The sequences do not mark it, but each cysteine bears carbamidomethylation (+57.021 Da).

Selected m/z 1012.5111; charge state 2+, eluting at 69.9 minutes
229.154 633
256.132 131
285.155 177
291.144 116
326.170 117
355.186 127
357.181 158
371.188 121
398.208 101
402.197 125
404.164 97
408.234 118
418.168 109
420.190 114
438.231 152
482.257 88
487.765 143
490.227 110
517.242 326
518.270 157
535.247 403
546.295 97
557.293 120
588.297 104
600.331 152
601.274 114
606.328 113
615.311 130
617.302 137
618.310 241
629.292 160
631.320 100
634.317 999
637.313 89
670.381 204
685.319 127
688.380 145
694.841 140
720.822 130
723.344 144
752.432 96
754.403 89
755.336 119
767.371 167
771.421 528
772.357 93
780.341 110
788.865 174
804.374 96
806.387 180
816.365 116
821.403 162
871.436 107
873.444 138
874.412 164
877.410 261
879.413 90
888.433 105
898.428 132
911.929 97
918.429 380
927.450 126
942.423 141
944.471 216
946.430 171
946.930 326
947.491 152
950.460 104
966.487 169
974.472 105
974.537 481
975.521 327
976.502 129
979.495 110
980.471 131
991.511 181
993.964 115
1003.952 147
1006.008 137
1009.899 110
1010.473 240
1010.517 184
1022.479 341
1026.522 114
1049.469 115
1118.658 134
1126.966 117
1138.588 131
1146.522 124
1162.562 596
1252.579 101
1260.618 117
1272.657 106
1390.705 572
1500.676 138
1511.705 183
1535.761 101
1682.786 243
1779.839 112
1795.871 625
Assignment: NAVSYVPNVYQSTQMLPL
Match confidence: more likely than not, 75%
Precursor neutral mass: 2023.008 Da
Identified fragments: 229.154 y2 | 285.155 b3 | 517.242 b5-H2O | 535.247 b5 | 606.328 a6 | 617.302 b6-NH3 | 634.317 b6 | 927.450 b9-NH3 | 944.471 b9 | 1162.562 y10-NH3 | 1390.705 y12 | 1682.786 b15 | 1795.871 b16

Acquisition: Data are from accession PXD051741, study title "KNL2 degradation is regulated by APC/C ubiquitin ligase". Sample origin: Arabidopsis thaliana. Sample details: extract: IgG bead affinity purification, in-gel tryptic digest. Cleavage enzyme: trypsin. For these measurements the instrument was maXis.